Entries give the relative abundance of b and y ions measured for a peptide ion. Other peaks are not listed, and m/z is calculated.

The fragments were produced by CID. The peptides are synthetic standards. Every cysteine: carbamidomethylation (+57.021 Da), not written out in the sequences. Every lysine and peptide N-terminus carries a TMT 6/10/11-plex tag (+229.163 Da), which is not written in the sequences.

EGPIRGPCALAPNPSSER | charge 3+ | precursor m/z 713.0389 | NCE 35
359.213 14 b1
391.740 22 b5 2+
393.691 4 y7 2+
416.234 6 b2
420.250 5 b6 2+
429.209 1 y8 2+
468.777 2 b7 2+
478.226 2 y4
513.287 2 b3
548.792 9 b8 2+
575.278 23 y5
584.311 11 b9 2+
626.371 19 b4
640.853 35 b10 2+
649.812 2 y12 2+
676.371 100 b11 2+
678.322 3 y13 2+
689.321 6 y6
724.898 3 b12 2+
756.373 2 y14 2+
782.472 77 b5
786.374 50 y7
830.446 2 b14 2+
839.494 3 b6
857.411 23 y8
861.441 11 y16 2+
873.962 14 b15 2+
889.952 60 y17 2+
917.478 8 b16 2+
970.495 10 y9
981.999 53 b17 2+
1041.532 6 y10
1167.614 1 b9
1280.698 3 b10
1298.616 3 y12
1351.735 9 b11
1355.637 12 y13
1562.831 1 b13

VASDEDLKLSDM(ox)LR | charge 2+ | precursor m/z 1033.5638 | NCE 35
435.238 17 y3
602.335 50 b4
732.900 33 y10 2+
816.448 17 b11 2+
846.404 100 b6
1220.723 50 y8
1464.793 17 y10
1631.889 67 b11

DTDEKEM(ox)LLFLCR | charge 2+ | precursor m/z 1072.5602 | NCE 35
345.197 20 b1
448.234 5 y3
561.272 45 b3
588.811 10 b6 2+
595.302 10 y4
690.314 10 b4
708.386 5 y5
718.871 5 b8 2+
727.907 15 y9 2+
775.413 10 b9 2+
792.428 50 y10 2+
821.470 10 y6
848.947 5 b10 2+
900.465 100 y12 2+
905.489 15 b11 2+
968.506 20 y7
985.504 25 b12 2+
1047.572 25 b5
1097.548 5 y8
1176.615 25 b6
1436.734 5 b8
1549.818 5 b9
1583.849 10 y10
1799.923 10 y12
1970.001 5 b12

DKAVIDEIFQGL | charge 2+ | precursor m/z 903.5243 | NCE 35
317.182 2 y3
345.197 9 b1
464.250 5 y4
550.839 69 b6 2+
615.361 54 b7 2+
671.903 94 b8 2+
702.455 3 b2
706.377 3 y6
731.429 8 y11 2+
745.437 84 b9 2+
773.492 7 b3
809.466 100 b10 2+
821.404 1 y7
837.977 78 b11 2+
872.561 19 b4
934.488 1 y8
985.645 12 b5
1100.672 25 b6
1229.714 10 b7
1342.798 25 b8
1461.851 10 y11
1489.867 13 b9

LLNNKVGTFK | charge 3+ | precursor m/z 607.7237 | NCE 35
188.642 3 y1 2+
343.254 28 b1
376.276 24 y1
456.338 19 b2
521.345 60 b5 2+
523.344 19 y2
569.373 16 y6 2+
570.381 74 b3
599.390 17 b7 2+
624.392 12 y3
626.395 21 y7 2+
649.913 25 b8 2+
681.413 73 y4
683.416 62 y8 2+
684.424 14 b4
723.448 21 b9 2+
739.958 100 y9 2+
780.482 30 y5
1041.682 3 b5
1140.750 3 b6

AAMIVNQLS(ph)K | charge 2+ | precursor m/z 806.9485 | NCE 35
301.207 11 b1
372.244 22 b2
376.276 56 y1
503.285 44 b3
543.274 30 y2
555.810 2 y7 2+
616.369 100 b4
621.330 3 y8 2+
656.358 9 y3
715.437 71 b5
784.417 16 y4
829.480 25 b6
898.460 29 y5
957.539 31 b7
997.528 23 y6
1070.623 30 b8
1110.612 11 y7
1237.621 7 b9
1241.653 9 y8
1312.690 8 y9

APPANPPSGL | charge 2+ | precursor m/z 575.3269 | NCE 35
301.207 7 b1
373.208 3 y4
470.261 91 y5
584.304 13 y6
680.393 100 b5
777.446 2 b6
849.446 6 y9